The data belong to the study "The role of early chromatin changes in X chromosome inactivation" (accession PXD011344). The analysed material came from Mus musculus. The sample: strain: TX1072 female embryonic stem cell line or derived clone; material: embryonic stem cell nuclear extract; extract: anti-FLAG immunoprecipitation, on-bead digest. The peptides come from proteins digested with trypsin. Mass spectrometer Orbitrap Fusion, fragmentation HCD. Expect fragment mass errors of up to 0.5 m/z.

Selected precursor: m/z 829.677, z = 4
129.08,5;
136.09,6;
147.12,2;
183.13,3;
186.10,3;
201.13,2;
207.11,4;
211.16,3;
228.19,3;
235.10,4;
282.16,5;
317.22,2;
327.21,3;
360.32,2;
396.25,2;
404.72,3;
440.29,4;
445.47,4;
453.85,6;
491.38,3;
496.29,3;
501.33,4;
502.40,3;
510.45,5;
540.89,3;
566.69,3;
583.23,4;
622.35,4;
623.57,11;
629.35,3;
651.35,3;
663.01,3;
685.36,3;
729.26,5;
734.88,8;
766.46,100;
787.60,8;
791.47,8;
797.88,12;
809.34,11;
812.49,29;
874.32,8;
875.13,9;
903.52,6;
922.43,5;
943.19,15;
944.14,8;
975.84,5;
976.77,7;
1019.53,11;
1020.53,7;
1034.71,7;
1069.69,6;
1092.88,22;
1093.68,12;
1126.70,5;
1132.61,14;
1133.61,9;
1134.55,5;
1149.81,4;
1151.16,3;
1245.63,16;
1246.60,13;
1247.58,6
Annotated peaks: 147.12 (y1 +K), 1245.63 (y13), 943.19 (y20²⁺), 1092.88 (y23²⁺ +PTT), 766.46 (y24³⁺ +L), 651.35 (b6), 809.34 (b8 +SA), 453.85 (b9²⁺ +P), 1019.53 (b10 +L), 510.45 (b10²⁺), 1132.61 (b11 +L), 129.08 (y1-H2O), 201.13 (y2-NH3), 791.47 (b8-H2O or b16-H2O²⁺), 1020.53 (b10+i), 1133.61 (b11+i), 1246.60 (y13+i)
Leading candidate: EHQGQASAPLLPTTPASALSLPASTTSASSTHAK
Est. probability: 90%
Calculated monoisotopic mass: 3314.6743 Da | Cleavages seen: 8 of 33 | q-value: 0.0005 | Protein: Angiomotin-like protein 1 (Amotl1, Q9D4H4) | Protein positions: 848-881 | Taxon: Mus musculus | Neutral mass: 3314.679 Da | Residues the ladder does not order: E1-A6, S7-A8, P12-T14, P15-L21, P22-A33